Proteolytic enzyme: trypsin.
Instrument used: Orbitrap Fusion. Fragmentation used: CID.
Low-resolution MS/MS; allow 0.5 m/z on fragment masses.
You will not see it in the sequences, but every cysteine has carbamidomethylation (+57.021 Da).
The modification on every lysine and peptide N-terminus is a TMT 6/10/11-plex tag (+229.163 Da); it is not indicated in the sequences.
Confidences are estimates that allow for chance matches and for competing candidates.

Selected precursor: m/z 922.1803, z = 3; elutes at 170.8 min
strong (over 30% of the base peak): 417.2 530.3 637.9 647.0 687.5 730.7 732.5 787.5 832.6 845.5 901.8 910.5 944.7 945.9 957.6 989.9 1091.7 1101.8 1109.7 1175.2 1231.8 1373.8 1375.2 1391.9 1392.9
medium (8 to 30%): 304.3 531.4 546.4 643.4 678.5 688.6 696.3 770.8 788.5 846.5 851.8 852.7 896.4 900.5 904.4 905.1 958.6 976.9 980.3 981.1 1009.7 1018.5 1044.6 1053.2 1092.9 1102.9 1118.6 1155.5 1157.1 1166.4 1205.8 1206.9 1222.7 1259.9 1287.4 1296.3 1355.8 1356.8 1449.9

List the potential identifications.
GLQGFLVFNSVGGGTGSGLGSLLLER 99%

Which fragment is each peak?
y2 (304.3); y3 (417.2); y4 (530.3); y5 (643.4); y6 (730.7); y7 (787.5); y8 (900.5); y9 (957.6); y10 (1044.6); y11 (1101.8); y13 (1259.9); y15 (1373.8); y15++ (687.5); b5 (732.5); b6 (845.5); b7 (944.7); b8 (1091.7); b9 (1205.8); b11 (1391.9); b15++ (832.6); b17++ (904.4); b19++ (989.9); b20++ (1018.5); y15-NH3 (1356.8); y15-H2O++ (678.5); y4 13C (531.4); y7 13C (788.5); b6 13C (846.5); b7 13C (945.9); y9 13C (958.6); b8 13C (1092.9); y11 13C (1102.9); b9 13C (1206.9); b11 13C (1392.9)

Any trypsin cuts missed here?
The peptide contains none.

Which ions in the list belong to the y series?
y2, y3, y4, y5, y6, y7, y8, y9, y10, y11, y13 and y15.

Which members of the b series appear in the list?
b5, b6, b7, b8, b9, b11, b15, b17, b19 and b20.